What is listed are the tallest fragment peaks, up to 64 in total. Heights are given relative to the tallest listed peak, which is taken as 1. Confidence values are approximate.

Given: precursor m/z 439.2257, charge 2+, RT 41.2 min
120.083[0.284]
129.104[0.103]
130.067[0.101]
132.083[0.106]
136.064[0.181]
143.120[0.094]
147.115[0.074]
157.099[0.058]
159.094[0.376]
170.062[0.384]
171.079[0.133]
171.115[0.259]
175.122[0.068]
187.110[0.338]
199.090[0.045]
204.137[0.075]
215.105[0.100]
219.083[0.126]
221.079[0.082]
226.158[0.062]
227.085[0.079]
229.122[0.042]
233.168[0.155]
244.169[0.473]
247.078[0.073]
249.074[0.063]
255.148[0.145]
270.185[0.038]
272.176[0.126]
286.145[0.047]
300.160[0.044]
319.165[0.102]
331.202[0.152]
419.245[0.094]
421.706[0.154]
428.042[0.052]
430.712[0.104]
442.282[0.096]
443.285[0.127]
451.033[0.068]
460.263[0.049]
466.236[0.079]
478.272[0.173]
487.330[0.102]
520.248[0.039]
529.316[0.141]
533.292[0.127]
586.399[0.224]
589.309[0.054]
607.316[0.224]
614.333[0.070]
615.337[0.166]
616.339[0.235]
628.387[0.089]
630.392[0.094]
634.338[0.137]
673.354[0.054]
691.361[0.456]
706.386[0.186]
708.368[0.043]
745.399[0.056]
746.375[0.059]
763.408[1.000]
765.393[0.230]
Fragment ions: 120.083 (F immonium) | 159.094 (W immonium) | 175.122 (y1) | 255.148 (y2-17) | 272.176 (y2) | 419.245 (y3) | 430.712 (prec-17^2) | 533.292 (y4) | 634.338 (y5) | 673.354 (y6-18) | 691.361 (y6)
Sequence: WGTNFPR
Confidence: 99%
Chemical formula: C41H56N12O10
Calculated mass: 876.4242 Da
Mass error: +14.4 ppm
Intensity explained: 21%
Cleavages seen: 6 of 6
Protein: Steroid 5-alpha reductase (CKN69_04635, A0A2R8A3M1)
Protein positions: 96-102
Taxon: Carnobacterium divergens
Stretches of unproven order: none
Probably co-isolated: IGVEFSPK [z=2] - 147.115 (y1) | 171.115 (b2) | 244.169 (y2) | 270.185 (b3) | 331.202 (y3) | 478.272 (y4) | 607.316 (y5) | 706.386 (y6) | 763.408 (y7)

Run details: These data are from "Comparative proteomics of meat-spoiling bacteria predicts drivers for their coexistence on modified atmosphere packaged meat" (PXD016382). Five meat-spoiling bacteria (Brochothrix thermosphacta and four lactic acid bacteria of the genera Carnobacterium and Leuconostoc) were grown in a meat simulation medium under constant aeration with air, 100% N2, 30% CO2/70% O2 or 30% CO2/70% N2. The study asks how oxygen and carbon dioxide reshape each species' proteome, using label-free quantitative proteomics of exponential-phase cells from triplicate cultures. The sample: material: bacterial cells; medium: meat simulation medium; time: exponential growth phase. Proteolytic enzyme: trypsin. The instrument was Q Exactive HF-X, and the fragmentation method was HCD.